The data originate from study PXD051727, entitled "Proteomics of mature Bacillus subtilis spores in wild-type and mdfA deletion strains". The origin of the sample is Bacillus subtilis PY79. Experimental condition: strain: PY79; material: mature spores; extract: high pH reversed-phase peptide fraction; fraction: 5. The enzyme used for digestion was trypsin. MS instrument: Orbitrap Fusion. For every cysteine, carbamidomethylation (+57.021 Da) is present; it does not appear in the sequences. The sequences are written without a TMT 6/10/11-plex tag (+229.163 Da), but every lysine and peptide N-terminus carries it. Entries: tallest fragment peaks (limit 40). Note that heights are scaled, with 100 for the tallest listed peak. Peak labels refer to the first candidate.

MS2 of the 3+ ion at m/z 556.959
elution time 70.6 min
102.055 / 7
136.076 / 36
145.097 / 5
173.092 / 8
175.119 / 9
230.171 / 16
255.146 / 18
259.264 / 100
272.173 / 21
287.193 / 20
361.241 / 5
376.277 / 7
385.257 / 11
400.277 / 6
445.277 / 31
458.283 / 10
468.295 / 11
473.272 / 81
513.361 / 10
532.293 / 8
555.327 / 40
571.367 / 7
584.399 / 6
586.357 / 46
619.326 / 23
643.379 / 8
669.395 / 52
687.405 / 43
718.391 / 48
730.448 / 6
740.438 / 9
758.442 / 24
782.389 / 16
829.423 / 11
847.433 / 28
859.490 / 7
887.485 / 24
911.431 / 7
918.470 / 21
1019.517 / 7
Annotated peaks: y1 +R = 175.119 | y2 +P = 272.173 | y3 +L = 385.257 | y4 +M[Oxidation] = 532.293 | y5 +S = 619.326 | y6 +Y = 782.389 | y7 +E = 911.431 | b1 +G = 287.193 | b2 +W = 473.272 | b3 +I = 586.357 | b4 +T = 687.405 | b5 +A = 758.442 | b6 +E = 887.485 | y2-NH3 = 255.146 | y4-CH4SO = 468.295 | y5-CH4SO = 555.327 | y6-CH4SO = 718.391 | y7-CH4SO = 847.433 | y8-CH4SO = 918.470 | y9-CH4SO = 1019.517 | b4-H2O = 669.395 | b5-H2O = 740.438 | a2 = 445.277 | a5 = 730.448 | a6 = 859.490 | internal TA-CO = 145.097 | internal TA = 173.092 | Imm-E = 102.055 | Imm-Y = 136.076 | cleaved tag = 230.171
Sequence: GWITAEYSM[Oxidation]LPR (99%)
Modifications: oxidation on M9
Intensity explained: 80%
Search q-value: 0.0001
Protein match: Ribonuclease PH (rph, P28619)
Residues: 57-68
Neutral mass: 1667.855 Da